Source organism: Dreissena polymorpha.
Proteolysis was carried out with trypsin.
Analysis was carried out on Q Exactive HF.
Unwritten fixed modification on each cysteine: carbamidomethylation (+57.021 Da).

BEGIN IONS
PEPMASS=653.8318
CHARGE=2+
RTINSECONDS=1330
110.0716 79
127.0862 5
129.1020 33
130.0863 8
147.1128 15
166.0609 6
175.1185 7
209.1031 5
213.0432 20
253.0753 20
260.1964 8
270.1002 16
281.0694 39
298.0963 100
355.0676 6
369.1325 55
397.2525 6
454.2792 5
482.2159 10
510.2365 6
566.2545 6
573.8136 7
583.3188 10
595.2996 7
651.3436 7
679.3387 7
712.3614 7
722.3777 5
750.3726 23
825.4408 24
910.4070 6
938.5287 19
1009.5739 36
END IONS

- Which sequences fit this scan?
  CHAIIEEGHIK
Assignment confidence: very strong
Other candidates: none in contention

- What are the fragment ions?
  m/z 110.0716: imm. H
m/z 129.1020: y1-H2O
m/z 130.0863: y1-NH3
m/z 147.1128: y1
m/z 209.1031: internal HA
m/z 260.1964: y2
m/z 270.1002: a2
m/z 298.0963: b2
m/z 369.1325: b3
m/z 397.2525: y3
m/z 454.2792: y4
m/z 482.2159: b4
m/z 573.8136: y10 2+
m/z 583.3188: y5
m/z 595.2996: b5
m/z 712.3614: y6
m/z 825.4408: y7
m/z 910.4070: b8
m/z 938.5287: y8
m/z 1009.5739: y9

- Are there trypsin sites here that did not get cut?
  The peptide contains none.

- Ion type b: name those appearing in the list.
  b2, b3, b4, b5 and b8.